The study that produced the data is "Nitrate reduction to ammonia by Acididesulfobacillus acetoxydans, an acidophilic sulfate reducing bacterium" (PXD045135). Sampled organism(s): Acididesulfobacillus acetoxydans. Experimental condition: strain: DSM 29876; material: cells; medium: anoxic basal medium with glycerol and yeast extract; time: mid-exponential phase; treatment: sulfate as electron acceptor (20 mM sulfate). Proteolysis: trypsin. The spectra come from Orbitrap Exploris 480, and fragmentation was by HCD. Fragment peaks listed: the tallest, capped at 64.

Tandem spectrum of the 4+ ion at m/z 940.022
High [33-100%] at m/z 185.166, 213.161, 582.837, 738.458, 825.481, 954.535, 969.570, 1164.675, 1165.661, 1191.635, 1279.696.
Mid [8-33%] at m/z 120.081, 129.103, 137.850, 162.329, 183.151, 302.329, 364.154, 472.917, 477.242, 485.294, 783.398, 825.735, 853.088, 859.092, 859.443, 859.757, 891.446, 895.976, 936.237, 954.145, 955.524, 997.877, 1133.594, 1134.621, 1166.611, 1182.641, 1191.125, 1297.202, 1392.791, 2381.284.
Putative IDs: {"VLSEFLTTNLEDLKSKGLYNVIDPLESPNGPLIK": "strong"}
Chemical formula: C171H278N40O54
Calculated mass: 3756.0237 Da
Cleavages seen: 9 of 33
Source protein: 8-amino-7-oxononanoate synthase (DEACI_1361, A0A8S0W2I6)
Location: 5-38
Taxon: Acididesulfobacillus acetoxydans
Observed mass: 3756.059 Da
Residues the ladder does not order: V1-L2, S3-N20, P24-L25, P28-L32, I33-K34
Fragment assignments: 120.081 Imm-F, 129.103 y1-18, 185.166 a2, 213.161 b2, 364.154 int(SEF), 582.837 y11^2+, 738.458 y7, 825.481 y8, 954.535 y9, 1133.594 b20^2+, 1164.675 y11, 1166.611 b32^3+, 1279.696 y12, 1297.202 b23^2+, 1392.791 y13